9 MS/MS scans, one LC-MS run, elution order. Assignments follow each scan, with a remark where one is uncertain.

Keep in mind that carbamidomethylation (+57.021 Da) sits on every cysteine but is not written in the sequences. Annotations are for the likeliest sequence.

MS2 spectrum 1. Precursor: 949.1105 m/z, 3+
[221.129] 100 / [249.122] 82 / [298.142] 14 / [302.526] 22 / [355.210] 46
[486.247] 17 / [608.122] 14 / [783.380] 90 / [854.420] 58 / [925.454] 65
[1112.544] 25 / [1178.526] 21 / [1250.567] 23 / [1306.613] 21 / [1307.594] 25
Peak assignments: no assignments
Rank 1: not identified
Measured neutral mass: 2844.310 Da
Part of the spectrum fits: TFIASEREEDAGPTNNWAAPAEMHAK (3+, m/z 948.44): b2 at 249.122, y3 at 355.210, y4 at 486.247, y7 at 783.380, y8 at 854.420, y9 at 925.454, b10 at 1178.526

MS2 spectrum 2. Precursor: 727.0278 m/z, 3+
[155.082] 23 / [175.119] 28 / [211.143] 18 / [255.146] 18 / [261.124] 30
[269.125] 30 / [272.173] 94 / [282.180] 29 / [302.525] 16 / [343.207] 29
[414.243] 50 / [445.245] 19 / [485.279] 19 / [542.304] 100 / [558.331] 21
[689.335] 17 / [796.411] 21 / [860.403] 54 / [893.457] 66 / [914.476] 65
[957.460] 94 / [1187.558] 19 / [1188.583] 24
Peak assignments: no assignments
Rank 1: unassigned
Measured neutral mass: 2178.062 Da

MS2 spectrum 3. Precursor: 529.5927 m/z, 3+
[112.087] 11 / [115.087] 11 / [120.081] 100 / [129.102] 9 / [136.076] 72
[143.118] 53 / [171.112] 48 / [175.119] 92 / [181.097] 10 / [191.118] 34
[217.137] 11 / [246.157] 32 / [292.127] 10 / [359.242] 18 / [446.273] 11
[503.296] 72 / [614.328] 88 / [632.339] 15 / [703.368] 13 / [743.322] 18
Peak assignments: no assignments
Rank 1: unassigned
Measured neutral mass: 1585.756 Da

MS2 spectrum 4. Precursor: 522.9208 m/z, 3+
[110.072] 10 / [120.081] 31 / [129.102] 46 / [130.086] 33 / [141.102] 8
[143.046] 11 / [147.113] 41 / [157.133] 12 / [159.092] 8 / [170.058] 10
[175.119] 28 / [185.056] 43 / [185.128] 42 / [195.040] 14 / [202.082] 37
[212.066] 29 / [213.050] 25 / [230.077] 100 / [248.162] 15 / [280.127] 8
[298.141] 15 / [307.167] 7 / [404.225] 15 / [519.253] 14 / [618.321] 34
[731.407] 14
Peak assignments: no assignments
Rank 1: unknown
Measured neutral mass: 1565.741 Da

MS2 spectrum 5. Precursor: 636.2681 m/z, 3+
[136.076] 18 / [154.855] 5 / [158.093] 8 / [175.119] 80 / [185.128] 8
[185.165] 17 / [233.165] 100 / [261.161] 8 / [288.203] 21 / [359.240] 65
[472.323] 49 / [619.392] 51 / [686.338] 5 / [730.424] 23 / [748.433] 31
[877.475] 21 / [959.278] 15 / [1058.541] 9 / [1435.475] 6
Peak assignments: no assignments
Rank 1: not identified
Measured neutral mass: 1905.782 Da

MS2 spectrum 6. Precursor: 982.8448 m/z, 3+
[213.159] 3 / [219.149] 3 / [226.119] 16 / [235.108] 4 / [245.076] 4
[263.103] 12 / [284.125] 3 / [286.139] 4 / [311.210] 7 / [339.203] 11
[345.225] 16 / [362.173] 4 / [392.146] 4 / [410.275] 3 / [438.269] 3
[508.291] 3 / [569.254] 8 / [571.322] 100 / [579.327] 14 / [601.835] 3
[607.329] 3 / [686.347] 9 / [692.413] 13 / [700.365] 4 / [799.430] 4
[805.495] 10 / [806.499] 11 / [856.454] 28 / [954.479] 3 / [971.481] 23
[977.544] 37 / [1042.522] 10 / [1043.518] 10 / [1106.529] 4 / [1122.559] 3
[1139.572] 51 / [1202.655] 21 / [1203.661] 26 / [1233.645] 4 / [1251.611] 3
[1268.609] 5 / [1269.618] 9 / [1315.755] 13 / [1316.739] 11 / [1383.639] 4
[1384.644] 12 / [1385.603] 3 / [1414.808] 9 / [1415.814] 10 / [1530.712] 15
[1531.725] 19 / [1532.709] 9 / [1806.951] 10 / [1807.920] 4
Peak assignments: no assignments
Rank 1: unassigned
Measured neutral mass: 2945.513 Da

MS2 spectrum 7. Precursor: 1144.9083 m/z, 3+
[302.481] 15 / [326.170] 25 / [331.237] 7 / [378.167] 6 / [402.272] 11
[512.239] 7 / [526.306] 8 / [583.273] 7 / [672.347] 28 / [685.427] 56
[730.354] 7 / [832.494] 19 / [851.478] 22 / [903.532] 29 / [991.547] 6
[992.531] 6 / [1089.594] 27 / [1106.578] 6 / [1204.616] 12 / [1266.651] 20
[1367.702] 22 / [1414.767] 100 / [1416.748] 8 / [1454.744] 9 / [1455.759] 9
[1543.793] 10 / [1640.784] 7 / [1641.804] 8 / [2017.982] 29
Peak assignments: no assignments
Rank 1: unassigned
Measured neutral mass: 3431.703 Da

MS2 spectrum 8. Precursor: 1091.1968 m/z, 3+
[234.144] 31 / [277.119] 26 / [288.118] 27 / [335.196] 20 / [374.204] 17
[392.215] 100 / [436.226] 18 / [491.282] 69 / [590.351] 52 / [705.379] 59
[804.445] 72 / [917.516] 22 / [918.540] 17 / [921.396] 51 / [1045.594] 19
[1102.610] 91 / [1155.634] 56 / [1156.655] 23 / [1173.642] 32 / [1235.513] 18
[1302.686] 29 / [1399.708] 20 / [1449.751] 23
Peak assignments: no assignments
Rank 1: no reliable match
Measured neutral mass: 3270.569 Da
Part of the spectrum fits: TADAGDYNLGQELTVDGTFEAGQLVDVVGTSK (3+, m/z 1090.86): y2 at 234.144, b3 at 288.118, y4 at 392.215, y5 at 491.282, y6 at 590.351, y7 at 705.379, y8 at 804.445, b9 at 921.396, y10 at 1045.594, y11 at 1102.610, y12 at 1173.642, b12 at 1235.513, y13 at 1302.686, y14 at 1449.751

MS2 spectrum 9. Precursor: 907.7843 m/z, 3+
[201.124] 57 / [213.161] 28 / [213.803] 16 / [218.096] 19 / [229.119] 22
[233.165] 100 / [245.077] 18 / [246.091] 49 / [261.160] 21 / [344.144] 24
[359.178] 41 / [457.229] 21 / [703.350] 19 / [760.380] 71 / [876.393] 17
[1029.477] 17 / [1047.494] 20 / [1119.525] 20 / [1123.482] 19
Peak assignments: no assignments
Rank 1: no peptide assigned
Measured neutral mass: 2720.331 Da

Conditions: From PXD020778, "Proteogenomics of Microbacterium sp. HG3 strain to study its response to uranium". Species: Microbacterium sp. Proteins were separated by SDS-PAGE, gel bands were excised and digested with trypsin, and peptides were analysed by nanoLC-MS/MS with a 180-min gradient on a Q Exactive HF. Sample conditions: strain: HG3. Enzymatic digestion was performed using trypsin. The mass spectrometer used for acquisition was Q Exactive HF.